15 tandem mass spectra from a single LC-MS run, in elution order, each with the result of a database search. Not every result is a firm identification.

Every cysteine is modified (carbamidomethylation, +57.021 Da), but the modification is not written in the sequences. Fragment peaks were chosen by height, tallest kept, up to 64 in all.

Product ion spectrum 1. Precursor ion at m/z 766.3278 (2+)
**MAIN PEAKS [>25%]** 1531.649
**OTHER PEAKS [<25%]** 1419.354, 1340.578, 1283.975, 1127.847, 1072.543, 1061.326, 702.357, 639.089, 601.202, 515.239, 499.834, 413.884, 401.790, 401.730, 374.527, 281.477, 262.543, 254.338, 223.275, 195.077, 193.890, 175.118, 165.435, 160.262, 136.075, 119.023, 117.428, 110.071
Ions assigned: no ion series assigned
Proposed peptides: unknown
Neutral mass: 1530.641 Da

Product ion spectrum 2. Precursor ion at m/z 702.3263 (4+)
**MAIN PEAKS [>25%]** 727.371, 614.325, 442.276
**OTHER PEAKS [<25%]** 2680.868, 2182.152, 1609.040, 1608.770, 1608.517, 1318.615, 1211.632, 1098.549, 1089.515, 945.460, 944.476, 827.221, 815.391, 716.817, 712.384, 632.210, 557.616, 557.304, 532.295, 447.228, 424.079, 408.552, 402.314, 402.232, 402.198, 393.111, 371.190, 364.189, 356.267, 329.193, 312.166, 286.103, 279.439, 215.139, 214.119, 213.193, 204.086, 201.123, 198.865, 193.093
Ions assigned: no ion series assigned
Proposed peptides: no confident match
Neutral mass: 2805.276 Da

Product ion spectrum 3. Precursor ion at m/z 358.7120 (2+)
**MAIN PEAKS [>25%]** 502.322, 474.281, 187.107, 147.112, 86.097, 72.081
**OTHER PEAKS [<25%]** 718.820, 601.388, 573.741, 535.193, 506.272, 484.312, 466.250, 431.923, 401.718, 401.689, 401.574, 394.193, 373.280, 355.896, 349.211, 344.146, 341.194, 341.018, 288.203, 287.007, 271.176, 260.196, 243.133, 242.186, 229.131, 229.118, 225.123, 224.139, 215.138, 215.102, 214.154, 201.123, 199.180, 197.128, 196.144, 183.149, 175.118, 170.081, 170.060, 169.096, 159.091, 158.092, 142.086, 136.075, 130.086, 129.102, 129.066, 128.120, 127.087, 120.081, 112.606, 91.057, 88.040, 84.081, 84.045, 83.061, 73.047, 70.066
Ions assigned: no ion series assigned
Proposed peptides: no reliable match
Neutral mass: 715.409 Da

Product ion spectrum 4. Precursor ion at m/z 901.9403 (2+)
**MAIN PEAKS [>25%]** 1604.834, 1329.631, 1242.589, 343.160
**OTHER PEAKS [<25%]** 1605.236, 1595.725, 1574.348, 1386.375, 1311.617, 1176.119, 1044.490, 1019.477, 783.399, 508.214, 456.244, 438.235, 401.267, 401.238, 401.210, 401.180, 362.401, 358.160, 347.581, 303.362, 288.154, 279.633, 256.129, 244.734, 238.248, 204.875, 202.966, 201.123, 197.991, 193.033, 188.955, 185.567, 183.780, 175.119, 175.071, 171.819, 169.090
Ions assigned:
y1+: 175.119
y7+: 783.399
y10+: 1044.490
y12+: 1242.589
y13+: 1329.631
b2+: 175.071
y13-H2O+: 1311.617
b3-H2O+: 256.129
b4-H2O+: 343.160
b5-H2O+: 456.244
internal SI: 201.123
internal SIS: 288.154
Proposed peptides:
1) SSVSISPTSSSSSFTVSR | 90%
Matched intensity: 65%
Backbone bonds with an ion: 6 of 17
Neutral mass: 1801.866 Da
Stretches of unproven order: V3-I5, P7-T8, S12-S17

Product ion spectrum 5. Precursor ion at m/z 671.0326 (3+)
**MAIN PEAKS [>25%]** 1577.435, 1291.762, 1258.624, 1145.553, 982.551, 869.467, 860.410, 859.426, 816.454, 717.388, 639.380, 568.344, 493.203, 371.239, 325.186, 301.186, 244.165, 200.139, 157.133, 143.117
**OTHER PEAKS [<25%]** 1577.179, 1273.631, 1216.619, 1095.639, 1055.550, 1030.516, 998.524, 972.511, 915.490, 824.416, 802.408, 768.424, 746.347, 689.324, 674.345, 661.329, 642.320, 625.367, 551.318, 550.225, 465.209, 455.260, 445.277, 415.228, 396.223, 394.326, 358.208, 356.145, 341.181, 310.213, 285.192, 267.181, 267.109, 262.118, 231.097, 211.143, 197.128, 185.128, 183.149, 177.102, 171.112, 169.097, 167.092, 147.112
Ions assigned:
y1+: 147.112
y4+: 445.277
y6+: 674.345
y8+: 860.410
y10+: 1030.516
y12+: 1258.624
b3+: 285.192
y2-H2O+: 200.139
b2-NH3+: 169.097
b3-H2O+: 267.181
b4-H2O+: 396.223
b14-NH3++: 717.388
Proposed peptides:
1) GKVEPLKLDGLGENDLNAK with an M+1 precursor | 90%
Matched intensity: 18%
Backbone bonds with an ion: 7 of 18
Neutral mass: 2010.076 Da (M+1 peak)
Stretches of unproven order: G1-V3, E4-K7, L8-D9, G10-L11, G12-E13, N14-D15, L16-A18

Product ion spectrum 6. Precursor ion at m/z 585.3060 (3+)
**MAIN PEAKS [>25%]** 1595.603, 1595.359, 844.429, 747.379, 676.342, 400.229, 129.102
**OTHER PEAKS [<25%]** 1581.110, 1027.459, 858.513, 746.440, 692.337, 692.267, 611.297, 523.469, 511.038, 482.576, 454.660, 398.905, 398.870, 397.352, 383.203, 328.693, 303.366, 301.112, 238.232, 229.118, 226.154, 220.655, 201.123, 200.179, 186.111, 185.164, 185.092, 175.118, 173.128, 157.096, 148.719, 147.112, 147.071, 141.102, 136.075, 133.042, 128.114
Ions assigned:
y1+: 175.118
y3+: 400.229
y5+: 676.342
y6+: 747.379
y7+: 844.429
b2+: 185.092
y3-NH3+: 383.203
a2+: 157.096
internal PFTQH: 611.297
Proposed peptides:
1) SPFTQHVLPAFEPQR | 90%
Matched intensity: 37%
Backbone bonds with an ion: 6 of 14
Neutral mass: 1752.896 Da
Stretches of unproven order: S1-P2, F3-L8, F11-E12, P13-Q14

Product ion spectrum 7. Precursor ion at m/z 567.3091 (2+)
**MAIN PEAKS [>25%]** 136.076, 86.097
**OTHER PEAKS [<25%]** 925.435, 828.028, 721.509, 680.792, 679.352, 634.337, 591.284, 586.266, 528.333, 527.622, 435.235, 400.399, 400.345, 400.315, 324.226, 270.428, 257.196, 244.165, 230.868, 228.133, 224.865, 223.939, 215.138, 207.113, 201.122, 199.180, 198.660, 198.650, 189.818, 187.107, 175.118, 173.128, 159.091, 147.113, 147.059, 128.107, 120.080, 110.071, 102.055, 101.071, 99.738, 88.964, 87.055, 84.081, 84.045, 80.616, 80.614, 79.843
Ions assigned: no ion series assigned
Proposed peptides: no confident match
Neutral mass: 1132.604 Da

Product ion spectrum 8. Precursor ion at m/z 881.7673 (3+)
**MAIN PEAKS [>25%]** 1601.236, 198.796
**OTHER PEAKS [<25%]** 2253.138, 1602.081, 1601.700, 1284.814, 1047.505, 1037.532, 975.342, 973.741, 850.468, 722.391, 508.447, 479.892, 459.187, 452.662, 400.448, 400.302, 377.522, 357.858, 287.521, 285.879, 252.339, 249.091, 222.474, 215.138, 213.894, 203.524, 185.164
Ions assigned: no ion series assigned
Proposed peptides: none found
Neutral mass: 2642.280 Da

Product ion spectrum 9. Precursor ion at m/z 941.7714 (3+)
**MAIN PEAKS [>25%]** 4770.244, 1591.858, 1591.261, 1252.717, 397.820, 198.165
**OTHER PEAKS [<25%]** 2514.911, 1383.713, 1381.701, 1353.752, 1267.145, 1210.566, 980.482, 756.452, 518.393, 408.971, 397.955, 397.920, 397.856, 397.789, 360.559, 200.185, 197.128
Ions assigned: no ion series assigned
Proposed peptides: no reliable match
Neutral mass: 2822.292 Da

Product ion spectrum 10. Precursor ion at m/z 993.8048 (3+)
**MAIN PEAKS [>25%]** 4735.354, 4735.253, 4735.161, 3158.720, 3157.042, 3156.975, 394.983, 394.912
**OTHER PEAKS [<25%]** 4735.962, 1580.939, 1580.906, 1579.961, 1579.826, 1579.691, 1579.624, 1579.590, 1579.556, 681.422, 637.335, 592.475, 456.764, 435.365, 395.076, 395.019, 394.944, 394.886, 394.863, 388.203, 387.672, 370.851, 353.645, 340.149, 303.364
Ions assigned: no ion series assigned
Proposed peptides: unidentified
Neutral mass: 2978.393 Da

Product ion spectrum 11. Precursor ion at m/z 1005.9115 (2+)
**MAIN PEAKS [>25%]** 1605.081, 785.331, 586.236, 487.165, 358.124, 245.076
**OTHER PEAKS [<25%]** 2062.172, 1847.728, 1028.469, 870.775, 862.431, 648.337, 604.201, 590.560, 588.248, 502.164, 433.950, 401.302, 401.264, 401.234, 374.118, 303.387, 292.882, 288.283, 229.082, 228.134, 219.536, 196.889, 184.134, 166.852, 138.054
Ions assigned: no ion series assigned
Proposed peptides: no reliable match
Neutral mass: 2009.808 Da

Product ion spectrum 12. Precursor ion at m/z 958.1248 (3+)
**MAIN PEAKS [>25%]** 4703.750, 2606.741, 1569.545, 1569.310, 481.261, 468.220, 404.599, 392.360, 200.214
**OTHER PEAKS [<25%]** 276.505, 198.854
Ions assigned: no ion series assigned
Proposed peptides: none found
Neutral mass: 2871.353 Da

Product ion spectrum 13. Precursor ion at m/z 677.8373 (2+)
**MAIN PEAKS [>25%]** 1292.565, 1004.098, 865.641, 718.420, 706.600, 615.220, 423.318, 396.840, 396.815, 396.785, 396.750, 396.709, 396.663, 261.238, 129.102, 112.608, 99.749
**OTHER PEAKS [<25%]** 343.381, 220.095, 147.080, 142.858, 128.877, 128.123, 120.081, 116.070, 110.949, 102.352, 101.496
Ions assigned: no ion series assigned
Proposed peptides: unknown
Neutral mass: 1353.660 Da

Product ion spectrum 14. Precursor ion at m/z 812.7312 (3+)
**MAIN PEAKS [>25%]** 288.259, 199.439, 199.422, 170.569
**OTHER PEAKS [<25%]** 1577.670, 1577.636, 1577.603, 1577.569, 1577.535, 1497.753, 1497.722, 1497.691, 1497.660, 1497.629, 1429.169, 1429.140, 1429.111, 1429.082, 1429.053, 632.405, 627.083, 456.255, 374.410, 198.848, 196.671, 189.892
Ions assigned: no ion series assigned
Proposed peptides: no reliable match
Neutral mass: 2435.172 Da

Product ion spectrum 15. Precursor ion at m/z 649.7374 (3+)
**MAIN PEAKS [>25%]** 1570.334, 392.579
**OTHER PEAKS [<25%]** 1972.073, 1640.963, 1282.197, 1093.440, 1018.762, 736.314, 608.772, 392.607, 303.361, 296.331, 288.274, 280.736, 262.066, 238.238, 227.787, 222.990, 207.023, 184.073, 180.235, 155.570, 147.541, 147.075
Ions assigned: no ion series assigned
Proposed peptides: unidentified
Neutral mass: 1946.190 Da

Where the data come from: organism=Schistosoma mansoni. Digest: trypsin. Mass spectrometer: Q Exactive HF.